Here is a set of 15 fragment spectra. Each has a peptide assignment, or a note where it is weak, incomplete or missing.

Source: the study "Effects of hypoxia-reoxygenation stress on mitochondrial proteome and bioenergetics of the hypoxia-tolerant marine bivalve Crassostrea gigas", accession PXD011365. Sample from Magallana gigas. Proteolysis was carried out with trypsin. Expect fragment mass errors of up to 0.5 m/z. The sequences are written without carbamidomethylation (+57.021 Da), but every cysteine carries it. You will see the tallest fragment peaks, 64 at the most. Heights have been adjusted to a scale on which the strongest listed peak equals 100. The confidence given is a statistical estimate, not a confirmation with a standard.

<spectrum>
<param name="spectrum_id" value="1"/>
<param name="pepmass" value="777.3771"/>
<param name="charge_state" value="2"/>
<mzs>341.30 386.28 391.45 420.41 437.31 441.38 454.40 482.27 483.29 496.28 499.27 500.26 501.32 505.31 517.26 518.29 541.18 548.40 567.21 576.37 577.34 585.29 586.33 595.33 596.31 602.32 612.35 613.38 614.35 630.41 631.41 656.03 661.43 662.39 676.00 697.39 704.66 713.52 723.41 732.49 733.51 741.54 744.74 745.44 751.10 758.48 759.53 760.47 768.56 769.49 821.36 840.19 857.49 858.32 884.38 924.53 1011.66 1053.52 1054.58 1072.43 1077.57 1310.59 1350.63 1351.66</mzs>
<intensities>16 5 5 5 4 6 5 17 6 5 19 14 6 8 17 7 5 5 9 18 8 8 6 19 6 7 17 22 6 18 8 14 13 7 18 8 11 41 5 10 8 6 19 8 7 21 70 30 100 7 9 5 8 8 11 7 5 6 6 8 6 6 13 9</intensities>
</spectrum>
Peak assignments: 482.27 = y4+, 697.39 = y6+ +SK, 924.53 = y8+ +NL, 1053.52 = y9+ +E, 1310.59 = y12+ +GAE, 656.03 = y12++, 713.52 = y13++ +D, 630.41 = b6+, 857.49 = b8+ +NL, 1072.43 = b10+ +SK, 1350.63 = b12+ +YD, 676.00 = b12++, 612.35 = b6-H2O+, 613.38 = b6-NH3+, 602.32 = a6+, 704.66 = b13++ or y13-H2O++, 768.56 = prec-H2O++, 614.35 = b6-NH3+ 13C, 631.41 = b6+ 13C, 1351.66 = b12+ 13C
Peptide call: KDGAEENLSKYDGK
Posterior probability: 99%
Competing matches: -
Monoisotopic mass: 1552.7369 Da
Share of listed intensity explained: 42%
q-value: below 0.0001

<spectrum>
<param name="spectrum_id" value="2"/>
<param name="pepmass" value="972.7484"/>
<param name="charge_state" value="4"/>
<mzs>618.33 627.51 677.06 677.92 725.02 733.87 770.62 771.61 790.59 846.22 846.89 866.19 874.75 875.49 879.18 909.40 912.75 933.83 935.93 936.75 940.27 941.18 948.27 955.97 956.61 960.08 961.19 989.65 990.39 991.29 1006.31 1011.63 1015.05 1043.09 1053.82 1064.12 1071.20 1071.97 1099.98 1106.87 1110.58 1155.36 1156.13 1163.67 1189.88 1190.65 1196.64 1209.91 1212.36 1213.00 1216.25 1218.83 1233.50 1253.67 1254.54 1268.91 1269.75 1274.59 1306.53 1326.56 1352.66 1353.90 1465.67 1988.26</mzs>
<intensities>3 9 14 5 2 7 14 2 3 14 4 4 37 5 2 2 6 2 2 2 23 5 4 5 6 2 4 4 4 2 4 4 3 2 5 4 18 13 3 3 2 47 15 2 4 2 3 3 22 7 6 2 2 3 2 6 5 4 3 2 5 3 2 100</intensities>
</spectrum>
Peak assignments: 989.65 = y19++, 1155.36 = y22++ +PAY, 770.62 = y22+++, 1212.36 = y23++ +N, 1268.91 = y24++ +I, 1253.67 = b11+, 627.51 = b11++, 1352.66 = b12+ +V, 677.06 = b12++, 790.59 = b14++ +IN, 955.97 = b17++ +PAY, 846.22 = y16++ or y24+++, 874.75 = b16++ or y17++, 940.27 = y18++ or b8+, 1071.20 = y20++ or b19++, 1254.54 = b11+ 13C
Peptide call: ELPDEDKIELAVINPAYVMGPVINGSMSTSSEVVKR
Posterior probability: 90%
Competing matches: -
Monoisotopic mass: 3886.9696 Da
Share of listed intensity explained: 44%
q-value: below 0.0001

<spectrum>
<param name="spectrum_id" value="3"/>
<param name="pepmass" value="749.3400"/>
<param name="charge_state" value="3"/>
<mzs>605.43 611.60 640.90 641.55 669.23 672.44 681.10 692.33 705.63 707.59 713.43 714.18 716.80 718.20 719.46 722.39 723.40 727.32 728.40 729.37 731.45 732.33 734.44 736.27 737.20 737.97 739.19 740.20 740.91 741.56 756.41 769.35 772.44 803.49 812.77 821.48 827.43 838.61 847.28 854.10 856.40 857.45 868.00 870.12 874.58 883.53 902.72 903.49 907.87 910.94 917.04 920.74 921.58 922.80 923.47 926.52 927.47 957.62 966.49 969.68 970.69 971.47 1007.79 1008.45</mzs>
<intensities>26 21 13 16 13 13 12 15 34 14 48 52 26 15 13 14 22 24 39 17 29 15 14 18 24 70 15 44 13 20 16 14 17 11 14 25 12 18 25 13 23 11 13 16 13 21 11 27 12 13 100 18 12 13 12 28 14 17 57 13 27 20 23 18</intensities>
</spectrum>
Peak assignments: 605.43 = y5+, 719.46 = y6+ +N, 966.49 = y8+ +CS, 672.44 = y11++ +TFE, 737.97 = y12++ +M, 803.49 = y13++ +M, 854.10 = y14++ +T, 772.44 = b7+, 903.49 = b8+ +M, 640.90 = b11++ +TFE, 821.48 = b14++ +CSN, 870.12 = b15++ +P, 926.52 = b16++ +I
Peptide call: TNVPQTMMTFECSNPIYGR
Posterior probability: 90%
Competing matches: -
Monoisotopic mass: 2244.9966 Da
Share of listed intensity explained: 23%
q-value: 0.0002

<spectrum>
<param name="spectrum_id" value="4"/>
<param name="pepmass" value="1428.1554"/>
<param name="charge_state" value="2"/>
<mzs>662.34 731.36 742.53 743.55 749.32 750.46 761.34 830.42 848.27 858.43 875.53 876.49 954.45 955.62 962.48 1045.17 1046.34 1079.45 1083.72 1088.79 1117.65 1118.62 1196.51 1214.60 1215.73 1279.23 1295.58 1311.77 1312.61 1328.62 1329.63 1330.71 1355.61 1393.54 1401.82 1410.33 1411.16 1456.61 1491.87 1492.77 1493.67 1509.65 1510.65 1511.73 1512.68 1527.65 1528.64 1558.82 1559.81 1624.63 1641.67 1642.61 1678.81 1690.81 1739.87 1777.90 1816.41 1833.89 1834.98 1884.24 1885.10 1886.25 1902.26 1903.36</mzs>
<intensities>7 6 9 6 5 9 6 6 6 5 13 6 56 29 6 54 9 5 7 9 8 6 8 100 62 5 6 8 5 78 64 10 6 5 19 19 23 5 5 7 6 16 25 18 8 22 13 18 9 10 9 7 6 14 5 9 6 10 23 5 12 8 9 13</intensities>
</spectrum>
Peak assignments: 742.53 = y6+, 954.45 = y8+ +PD, 1117.65 = y9+ +Y, 1214.60 = y10+ +P, 1328.62 = y11+ +N, 1558.82 = y13+ +MV, 1833.89 = y16+ +GSM, 1045.17 = y19++ +PGT, 1088.79 = y20++ +S, 1079.45 = b11+, 1527.65 = b15+, 1641.67 = b16+ +N, 1311.77 = y11-NH3+, 662.34 = b6-H2O+, 749.32 = b7-H2O+, 1509.65 = b15-H2O+, 1510.65 = b15-NH3+, 1624.63 = b16-NH3+, 955.62 = y8+ 13C, 1118.62 = y9+ 13C, 1215.73 = y10+ 13C, 1312.61 = y11-NH3+ 13C, 1329.63 = y11+ 13C, 1511.73 = b15-NH3+ 13C, 1528.64 = b15+ 13C, 1559.81 = y13+ 13C, 1642.61 = b16+ 13C
Peptide call: QTTDSFSPGTGSMMVNPYPDFFTSLK
Posterior probability: 90%
Competing matches: -
Monoisotopic mass: 2854.2830 Da
Share of listed intensity explained: 67%
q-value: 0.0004

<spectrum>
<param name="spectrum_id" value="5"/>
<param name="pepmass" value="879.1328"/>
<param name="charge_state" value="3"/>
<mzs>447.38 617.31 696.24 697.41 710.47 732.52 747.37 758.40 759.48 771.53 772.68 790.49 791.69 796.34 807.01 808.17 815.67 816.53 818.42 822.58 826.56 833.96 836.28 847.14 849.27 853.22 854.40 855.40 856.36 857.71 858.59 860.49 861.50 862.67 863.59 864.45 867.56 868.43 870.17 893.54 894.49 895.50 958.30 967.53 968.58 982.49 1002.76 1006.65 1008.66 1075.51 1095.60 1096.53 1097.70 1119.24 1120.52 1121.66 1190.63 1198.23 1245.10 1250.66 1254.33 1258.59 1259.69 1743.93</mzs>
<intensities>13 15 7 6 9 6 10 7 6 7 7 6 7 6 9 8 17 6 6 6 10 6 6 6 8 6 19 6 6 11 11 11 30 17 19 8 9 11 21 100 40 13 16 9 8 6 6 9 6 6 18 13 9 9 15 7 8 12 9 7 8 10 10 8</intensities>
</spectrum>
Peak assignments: 796.34 = y7+, 893.54 = y8+ +P, 447.38 = y8++, 1120.52 = y10+ +NI, 732.52 = y18+++, 1254.33 = y21++ +LAQ, 854.40 = b7+, 967.53 = b8+ +L, 1095.60 = b9+ +Q, 1258.59 = b10+ +Y, 758.40 = b12++ +QE, 815.67 = b13++ +N, 1006.65 = y9+ or b17++, 1245.10 = b21++ or y21-H2O++, 855.40 = b7+ 13C, 894.49 = y8+ 13C, 1096.53 = b9+ 13C, 1121.66 = y10+ 13C, 1259.69 = b10+ 13C
Peptide call: KLAQSYYLQYQENIPTAQIVHK
Posterior probability: 99%
Competing matches: -
Monoisotopic mass: 2634.3806 Da
Share of listed intensity explained: 43%
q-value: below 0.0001

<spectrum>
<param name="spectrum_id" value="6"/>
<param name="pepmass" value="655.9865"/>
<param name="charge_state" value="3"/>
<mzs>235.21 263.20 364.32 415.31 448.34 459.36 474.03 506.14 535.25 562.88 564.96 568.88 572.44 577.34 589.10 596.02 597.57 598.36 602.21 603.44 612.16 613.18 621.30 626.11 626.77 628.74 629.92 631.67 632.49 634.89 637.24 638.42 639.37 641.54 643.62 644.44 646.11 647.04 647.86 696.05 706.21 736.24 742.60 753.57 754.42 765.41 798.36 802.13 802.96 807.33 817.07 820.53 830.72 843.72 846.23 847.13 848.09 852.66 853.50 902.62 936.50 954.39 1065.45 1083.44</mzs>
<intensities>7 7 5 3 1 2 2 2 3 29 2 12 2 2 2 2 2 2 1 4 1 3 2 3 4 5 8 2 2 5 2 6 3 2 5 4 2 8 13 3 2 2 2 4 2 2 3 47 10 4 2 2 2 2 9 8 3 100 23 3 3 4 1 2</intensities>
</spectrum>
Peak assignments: 459.36 = y4+, 474.03 = y9++, 696.05 = y13++, 753.57 = y14++ +D, 802.13 = y15++ +P, 852.66 = y16++ +T, 568.88 = y16+++, 263.20 = b2+ +YV, 364.32 = b3+ +T, 846.23 = b16++, 562.88 = y16-H2O+++, 235.21 = a2+
Peptide call: YVTPDGEEEGM[Oxidation]GIIPSKK
Posterior probability: 90%
Competing matches: -
Monoisotopic mass: 1964.9401 Da
Share of listed intensity explained: 54%
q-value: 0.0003

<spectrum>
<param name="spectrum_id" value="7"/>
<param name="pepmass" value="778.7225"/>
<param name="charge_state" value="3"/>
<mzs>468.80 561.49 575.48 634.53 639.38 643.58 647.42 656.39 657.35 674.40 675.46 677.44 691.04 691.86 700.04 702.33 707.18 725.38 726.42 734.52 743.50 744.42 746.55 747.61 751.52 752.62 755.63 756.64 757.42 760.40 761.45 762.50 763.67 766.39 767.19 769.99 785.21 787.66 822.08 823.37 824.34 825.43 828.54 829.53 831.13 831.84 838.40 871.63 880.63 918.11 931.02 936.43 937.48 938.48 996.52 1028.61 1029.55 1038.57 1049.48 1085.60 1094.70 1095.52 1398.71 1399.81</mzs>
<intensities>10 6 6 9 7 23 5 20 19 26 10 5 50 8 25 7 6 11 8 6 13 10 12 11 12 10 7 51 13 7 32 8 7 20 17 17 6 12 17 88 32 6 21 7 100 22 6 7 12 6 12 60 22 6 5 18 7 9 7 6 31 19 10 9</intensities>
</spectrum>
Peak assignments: 766.39 = y6+, 823.37 = y7+ +G, 936.43 = y8+ +I, 468.80 = y8++, 1049.48 = y9+ +L, 787.66 = y14++, 831.13 = y15++ +S, 880.63 = y16++ +V, 931.02 = y17++ +T, 575.48 = b5+, 674.40 = b6+ +V, 761.45 = b7+ +S, 643.58 = b12++, 1398.71 = b13+ +L, 700.04 = b13++, 756.64 = b14++ +I, 785.21 = b15++ +G, 1094.70 = b20++, 822.08 = y15-H2O++, 871.63 = y16-H2O++, 656.39 = b6-H2O+, 743.50 = b7-H2O+, 634.53 = b12-H2O++, 1085.60 = b20-H2O++, 675.46 = b6+ 13C, 762.50 = b7+ 13C, 824.34 = y7+ 13C, 937.48 = y8+ 13C, 1399.81 = b13+ 13C
Peptide call: VLNFTVSPPDNTLIGDDM[Oxidation]EIK
Posterior probability: 90%
Competing matches: -
Monoisotopic mass: 2333.1461 Da
Share of listed intensity explained: 63%
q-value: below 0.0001

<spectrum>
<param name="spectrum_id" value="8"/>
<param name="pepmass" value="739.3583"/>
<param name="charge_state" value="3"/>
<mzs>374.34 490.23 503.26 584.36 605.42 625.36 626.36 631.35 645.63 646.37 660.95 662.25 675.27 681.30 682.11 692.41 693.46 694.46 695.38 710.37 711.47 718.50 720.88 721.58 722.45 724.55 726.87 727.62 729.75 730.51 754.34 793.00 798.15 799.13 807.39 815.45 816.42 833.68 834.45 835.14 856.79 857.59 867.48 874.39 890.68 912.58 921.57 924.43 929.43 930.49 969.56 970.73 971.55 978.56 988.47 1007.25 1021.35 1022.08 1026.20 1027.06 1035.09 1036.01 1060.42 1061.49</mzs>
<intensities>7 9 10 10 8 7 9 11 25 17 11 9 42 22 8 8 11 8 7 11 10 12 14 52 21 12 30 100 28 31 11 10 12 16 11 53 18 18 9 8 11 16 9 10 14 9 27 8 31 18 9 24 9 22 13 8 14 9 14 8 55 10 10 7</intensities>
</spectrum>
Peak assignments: no ion series assigned
Peptide call: no peptide assigned

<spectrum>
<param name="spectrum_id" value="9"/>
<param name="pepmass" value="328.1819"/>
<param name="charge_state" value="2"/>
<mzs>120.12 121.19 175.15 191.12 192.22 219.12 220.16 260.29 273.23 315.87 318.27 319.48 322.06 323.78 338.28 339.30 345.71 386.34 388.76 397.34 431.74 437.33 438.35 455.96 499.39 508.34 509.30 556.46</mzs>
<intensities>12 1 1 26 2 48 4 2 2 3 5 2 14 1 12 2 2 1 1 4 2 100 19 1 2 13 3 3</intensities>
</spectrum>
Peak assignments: no ion series assigned
Peptide call: unidentified

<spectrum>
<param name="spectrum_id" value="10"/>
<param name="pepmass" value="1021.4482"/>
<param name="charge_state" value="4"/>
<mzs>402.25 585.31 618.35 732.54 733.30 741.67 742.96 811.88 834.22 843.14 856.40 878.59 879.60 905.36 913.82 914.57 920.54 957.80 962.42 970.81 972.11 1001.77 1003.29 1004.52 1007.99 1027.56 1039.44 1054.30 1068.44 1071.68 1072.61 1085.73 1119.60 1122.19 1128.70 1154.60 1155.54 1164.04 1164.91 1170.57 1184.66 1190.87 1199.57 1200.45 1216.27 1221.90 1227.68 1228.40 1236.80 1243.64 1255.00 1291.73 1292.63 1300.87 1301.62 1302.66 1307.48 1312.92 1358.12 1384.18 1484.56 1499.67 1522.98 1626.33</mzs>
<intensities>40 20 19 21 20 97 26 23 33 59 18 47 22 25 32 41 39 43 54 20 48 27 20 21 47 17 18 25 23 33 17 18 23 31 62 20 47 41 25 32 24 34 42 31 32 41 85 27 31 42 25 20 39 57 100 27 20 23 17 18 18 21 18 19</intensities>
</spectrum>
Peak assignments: no ion series assigned
Peptide call: none found

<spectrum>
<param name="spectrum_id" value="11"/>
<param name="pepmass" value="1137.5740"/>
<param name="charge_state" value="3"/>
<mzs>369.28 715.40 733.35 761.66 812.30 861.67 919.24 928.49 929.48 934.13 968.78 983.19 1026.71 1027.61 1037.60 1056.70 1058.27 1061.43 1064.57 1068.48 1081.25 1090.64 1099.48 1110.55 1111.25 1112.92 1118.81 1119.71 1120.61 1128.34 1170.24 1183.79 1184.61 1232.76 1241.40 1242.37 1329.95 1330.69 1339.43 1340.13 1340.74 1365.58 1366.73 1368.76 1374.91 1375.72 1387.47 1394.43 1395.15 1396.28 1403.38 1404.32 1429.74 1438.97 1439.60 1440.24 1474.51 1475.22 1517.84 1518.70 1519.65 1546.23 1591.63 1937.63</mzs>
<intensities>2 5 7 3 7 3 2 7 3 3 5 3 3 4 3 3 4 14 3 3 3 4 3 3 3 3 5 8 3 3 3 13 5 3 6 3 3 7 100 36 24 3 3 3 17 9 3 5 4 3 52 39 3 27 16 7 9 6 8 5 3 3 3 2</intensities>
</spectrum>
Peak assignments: no ion series assigned
Peptide call: no reliable match

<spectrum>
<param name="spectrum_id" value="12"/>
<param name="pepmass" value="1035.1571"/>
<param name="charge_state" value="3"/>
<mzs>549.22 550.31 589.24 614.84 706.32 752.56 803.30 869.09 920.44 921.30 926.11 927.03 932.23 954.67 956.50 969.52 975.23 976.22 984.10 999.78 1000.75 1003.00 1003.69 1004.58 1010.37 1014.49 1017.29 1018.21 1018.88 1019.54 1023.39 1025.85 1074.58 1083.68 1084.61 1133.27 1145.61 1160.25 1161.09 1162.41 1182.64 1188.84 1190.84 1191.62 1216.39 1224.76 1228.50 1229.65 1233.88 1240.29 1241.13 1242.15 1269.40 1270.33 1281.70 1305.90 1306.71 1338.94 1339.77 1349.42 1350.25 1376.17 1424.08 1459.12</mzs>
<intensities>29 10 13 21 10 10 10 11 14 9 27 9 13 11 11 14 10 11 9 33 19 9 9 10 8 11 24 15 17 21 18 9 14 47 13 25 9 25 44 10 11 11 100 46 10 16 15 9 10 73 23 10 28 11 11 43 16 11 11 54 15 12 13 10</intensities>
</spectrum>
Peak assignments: no ion series assigned
Peptide call: none found

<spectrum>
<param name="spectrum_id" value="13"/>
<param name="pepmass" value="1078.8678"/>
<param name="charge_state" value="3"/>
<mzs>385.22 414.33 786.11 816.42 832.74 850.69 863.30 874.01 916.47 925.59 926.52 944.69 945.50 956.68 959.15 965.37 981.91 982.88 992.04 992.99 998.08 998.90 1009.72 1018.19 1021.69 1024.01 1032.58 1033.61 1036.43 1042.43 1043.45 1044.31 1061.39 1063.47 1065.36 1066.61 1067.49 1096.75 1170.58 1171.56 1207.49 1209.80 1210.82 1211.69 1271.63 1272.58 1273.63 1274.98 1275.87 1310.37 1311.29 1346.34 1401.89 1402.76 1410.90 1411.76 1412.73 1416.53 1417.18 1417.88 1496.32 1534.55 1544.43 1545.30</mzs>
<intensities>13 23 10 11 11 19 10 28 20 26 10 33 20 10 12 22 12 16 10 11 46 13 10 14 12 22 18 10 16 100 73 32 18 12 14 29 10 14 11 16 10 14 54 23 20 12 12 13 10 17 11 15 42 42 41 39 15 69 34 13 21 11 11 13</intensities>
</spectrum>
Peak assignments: 414.33 = y4+, 816.42 = y7+ +SWE, 1042.43 = y9+ +PE, 1170.58 = y10+ +K, 1271.63 = y11+ +T, 786.11 = y14++ +ADL, 850.69 = y15++ +E, 956.68 = y17++ +LV, 1210.82 = y21++, 1274.98 = y22++ +K, 1310.37 = y23++ +A, 874.01 = y23+++, 1416.53 = y25++ +PD, 944.69 = y25+++, 1496.32 = y26++ +C, 998.08 = y26+++, 832.74 = b14++, 925.59 = b16++ +AD, 981.91 = b17++ +L, 1032.58 = b18++ +T, 1096.75 = b19++ +K, 1209.80 = b21++ +PE, 1346.34 = b23++ +SW, 1410.90 = b24++ +E, 385.22 = b3-H2O+, 1063.47 = b9-NH3+, 916.47 = b16-H2O++, 1401.89 = b24-H2O++, 1043.45 = y9+ 13C, 1272.58 = y11+ 13C
Peptide call: ELCPDAKHELELVEADLTKPESWEPAVK with an M+1 precursor
Posterior probability: 90%
Competing matches: -
Monoisotopic mass: 3232.5962 Da
Share of listed intensity explained: 58%

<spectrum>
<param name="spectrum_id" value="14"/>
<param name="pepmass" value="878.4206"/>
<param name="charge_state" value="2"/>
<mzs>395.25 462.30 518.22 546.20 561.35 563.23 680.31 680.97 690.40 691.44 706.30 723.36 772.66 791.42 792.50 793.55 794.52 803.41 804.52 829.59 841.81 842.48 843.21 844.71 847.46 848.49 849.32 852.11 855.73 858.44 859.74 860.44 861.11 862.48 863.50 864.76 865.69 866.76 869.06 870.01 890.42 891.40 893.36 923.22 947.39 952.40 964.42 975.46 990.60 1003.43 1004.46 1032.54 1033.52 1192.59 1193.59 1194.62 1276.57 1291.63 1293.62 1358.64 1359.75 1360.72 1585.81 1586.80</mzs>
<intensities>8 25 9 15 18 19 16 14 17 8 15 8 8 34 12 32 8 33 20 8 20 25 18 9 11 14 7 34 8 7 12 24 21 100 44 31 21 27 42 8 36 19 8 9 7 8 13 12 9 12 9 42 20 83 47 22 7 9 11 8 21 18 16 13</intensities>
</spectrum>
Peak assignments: no ion series assigned
Peptide call: no reliable match

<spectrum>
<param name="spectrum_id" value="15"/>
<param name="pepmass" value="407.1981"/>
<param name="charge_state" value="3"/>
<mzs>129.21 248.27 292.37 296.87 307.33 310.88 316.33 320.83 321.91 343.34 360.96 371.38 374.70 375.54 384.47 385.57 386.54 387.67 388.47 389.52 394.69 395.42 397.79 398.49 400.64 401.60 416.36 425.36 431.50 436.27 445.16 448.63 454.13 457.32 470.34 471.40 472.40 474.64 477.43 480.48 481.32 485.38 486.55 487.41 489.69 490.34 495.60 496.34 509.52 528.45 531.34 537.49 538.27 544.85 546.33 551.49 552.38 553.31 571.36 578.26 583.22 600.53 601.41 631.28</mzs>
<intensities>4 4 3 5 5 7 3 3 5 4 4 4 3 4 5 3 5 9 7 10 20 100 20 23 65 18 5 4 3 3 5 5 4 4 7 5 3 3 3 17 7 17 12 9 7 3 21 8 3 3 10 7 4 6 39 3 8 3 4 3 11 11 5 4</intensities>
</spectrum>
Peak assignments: 436.27 = y3+ +ECK, 583.22 = y4+ +F, 546.33 = y8++
Peptide call: KIEEHFECK
Posterior probability: 90%
Competing matches: -
Monoisotopic mass: 1218.5703 Da
Share of listed intensity explained: 8%